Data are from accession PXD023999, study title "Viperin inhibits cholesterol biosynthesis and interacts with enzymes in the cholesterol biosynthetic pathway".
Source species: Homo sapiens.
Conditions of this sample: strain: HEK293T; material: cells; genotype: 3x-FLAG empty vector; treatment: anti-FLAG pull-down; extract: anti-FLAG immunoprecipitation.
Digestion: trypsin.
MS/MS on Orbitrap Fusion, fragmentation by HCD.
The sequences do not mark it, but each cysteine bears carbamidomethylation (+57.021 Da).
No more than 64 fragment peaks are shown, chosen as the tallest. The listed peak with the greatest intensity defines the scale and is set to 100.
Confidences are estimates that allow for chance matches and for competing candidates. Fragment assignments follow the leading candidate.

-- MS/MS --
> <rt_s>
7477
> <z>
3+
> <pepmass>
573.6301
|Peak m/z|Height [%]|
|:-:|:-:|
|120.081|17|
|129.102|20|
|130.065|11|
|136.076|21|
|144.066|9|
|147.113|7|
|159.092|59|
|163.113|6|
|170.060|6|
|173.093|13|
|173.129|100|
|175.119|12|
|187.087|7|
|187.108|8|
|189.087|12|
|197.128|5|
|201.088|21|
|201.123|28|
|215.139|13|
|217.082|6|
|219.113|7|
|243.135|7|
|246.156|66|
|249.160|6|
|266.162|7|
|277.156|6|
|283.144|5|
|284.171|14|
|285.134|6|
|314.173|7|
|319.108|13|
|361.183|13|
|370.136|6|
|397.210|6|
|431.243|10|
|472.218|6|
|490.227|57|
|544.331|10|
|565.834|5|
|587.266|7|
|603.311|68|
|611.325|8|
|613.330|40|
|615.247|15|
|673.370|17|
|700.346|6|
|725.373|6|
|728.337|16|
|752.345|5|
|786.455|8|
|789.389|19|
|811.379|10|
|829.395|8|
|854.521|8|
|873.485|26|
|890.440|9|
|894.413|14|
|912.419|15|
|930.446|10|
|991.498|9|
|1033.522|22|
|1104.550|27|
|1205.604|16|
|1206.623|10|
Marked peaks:
| m/z | ion |
|---|---|
| 147.113 | y1 +K |
| 284.171 | y2 +H |
| 431.243 | y3 +F |
| 544.331 | y4 +L |
| 673.370 | y5 +E |
| 786.455 | y6 +I |
| 873.485 | y7 +S |
| 1033.522 | y8 +C |
| 1104.550 | y9 +A |
| 1205.604 | y10 +T |
| 603.311 | y10 2+ |
| 201.123 | b2 +SL |
| 129.102 | y1-H2O |
| 266.162 | y2-H2O |
| 173.129 | a2 |
| 314.173 | internal LAE |
| 319.108 | internal ACS |
| 120.081 | Imm-F |
Putative IDs:
  SLAELTACSIELFHK (99%)
Mods: only the fixed ones | Theoretical neutral mass: 1717.8709 Da | Cleavages seen: 11 of 14
Another precursor seems to contribute: DTFNHLTTWLEDAR (3+, m/z 573.61): y1 175.119, b2 217.082, y2 246.156, y3 361.183, y4 490.227, b6 728.337, y6 789.389, y7 890.440